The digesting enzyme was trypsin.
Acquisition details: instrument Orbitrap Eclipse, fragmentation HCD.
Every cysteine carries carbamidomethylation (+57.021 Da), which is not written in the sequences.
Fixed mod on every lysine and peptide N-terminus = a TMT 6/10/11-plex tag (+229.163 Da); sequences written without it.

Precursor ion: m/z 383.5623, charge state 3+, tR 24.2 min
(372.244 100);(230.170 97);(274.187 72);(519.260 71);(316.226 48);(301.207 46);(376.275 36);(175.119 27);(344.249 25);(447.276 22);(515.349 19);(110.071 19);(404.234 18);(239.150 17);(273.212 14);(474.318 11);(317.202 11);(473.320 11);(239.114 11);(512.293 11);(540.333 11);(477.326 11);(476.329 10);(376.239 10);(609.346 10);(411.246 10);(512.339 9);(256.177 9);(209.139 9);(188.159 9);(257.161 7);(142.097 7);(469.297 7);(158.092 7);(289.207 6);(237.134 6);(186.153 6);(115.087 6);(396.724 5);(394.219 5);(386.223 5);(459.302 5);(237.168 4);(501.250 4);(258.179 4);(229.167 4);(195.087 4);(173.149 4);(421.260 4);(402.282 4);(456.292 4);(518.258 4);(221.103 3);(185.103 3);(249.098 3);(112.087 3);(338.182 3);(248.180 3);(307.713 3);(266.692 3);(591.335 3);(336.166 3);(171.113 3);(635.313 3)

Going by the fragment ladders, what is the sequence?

Precursor record: m/z 383.5623 | charge 3+ | neutral mass 1147.665 Da.

y series, read from the C-terminus, starting from water plus a proton (19.018):
y1 175.119: +156.101 = R
y2 274.187: +99.068 = V
y3 411.246: +137.059 = H
y4 512.293: +101.047 = T
y5 609.346: +97.053 = P
From the last y ion up to MH+: 539.33 = a stretch of undetermined residues

The b ladder begins at 1.007 (a proton) and is read from the N-terminus:
b1 301.207: +300.200 = A with the terminal +229.16
b2 372.244: +71.037 = A
b3 469.297: +97.053 = P
b4 540.333: +71.036 = A

The peptide AAPAPTHVR is the match, with a theoretical mass of 1147.666 Da.

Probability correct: 99%
Ions assigned: 175.119 is y1 +R, 274.187 is y2 +V, 411.246 is y3 +H, 512.293 is y4 +T, 609.346 is y5 +P, 301.207 is b1 +A, 372.244 is b2 +A, 469.297 is b3 +P, 540.333 is b4 +A, 158.092 is y1-NH3, 256.177 is y2-H2O, 257.161 is y2-NH3, 394.219 is y3-NH3, 591.335 is y5-H2O, 273.212 is a1, 344.249 is a2, 512.339 is a4, 336.166 is internal PTH, 338.182 is internal THV, 110.071 is imm(H), 112.087 is imm(R-NH3), 230.170 is intact tag